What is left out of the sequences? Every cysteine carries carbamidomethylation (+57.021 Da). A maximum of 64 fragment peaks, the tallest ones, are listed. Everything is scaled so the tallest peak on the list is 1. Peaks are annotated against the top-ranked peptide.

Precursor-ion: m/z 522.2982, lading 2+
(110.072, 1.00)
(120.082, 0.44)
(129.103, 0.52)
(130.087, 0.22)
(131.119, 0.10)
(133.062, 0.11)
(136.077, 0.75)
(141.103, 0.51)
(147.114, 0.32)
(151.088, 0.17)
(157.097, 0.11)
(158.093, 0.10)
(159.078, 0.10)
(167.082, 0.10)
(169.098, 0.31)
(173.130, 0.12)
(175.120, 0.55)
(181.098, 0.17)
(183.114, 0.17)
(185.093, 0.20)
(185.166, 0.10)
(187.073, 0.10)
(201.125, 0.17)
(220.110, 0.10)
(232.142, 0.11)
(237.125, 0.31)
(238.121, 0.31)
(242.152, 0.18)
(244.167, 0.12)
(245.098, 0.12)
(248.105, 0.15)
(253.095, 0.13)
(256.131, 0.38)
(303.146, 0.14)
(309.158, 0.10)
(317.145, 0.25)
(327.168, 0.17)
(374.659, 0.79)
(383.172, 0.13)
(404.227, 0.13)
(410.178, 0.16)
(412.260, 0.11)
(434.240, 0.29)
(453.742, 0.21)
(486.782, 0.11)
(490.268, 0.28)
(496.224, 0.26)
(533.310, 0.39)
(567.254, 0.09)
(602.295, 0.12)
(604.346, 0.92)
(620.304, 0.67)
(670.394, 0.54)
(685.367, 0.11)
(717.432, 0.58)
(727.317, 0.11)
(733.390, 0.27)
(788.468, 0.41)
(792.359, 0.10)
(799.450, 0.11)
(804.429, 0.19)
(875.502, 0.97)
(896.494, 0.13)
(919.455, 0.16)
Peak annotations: y9 = 875.502, y6 = 604.346, y7 = 717.432, y1 = 175.120, a2 = 141.103, y8 = 788.468, y5 = 533.310, b3 = 256.131, b2 = 169.098, b3-H2O = 238.121, y4 = 434.240, b2-H2O = 151.088, b4 = 327.168, y10 2+ = 486.782, b4-H2O = 309.158, y1-NH3 = 158.093
First choice: APSALAVSATR, almost certain, 99%
Modified residues: none | Calculated mass: 1042.5771 Da | Matched intensity: 36% | Cleavages seen: 8 of 10 | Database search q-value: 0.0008 | Order not shown by the fragments: S8-T10

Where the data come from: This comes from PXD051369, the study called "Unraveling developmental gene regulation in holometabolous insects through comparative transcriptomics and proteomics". The analysed material came from Bombyx mori. Sample conditions: material: whole animal; time: egg, freshly laid (white); stage: egg. enzyme=trypsin. Instrument: Orbitrap Exploris 480 (fragmentation by HCD).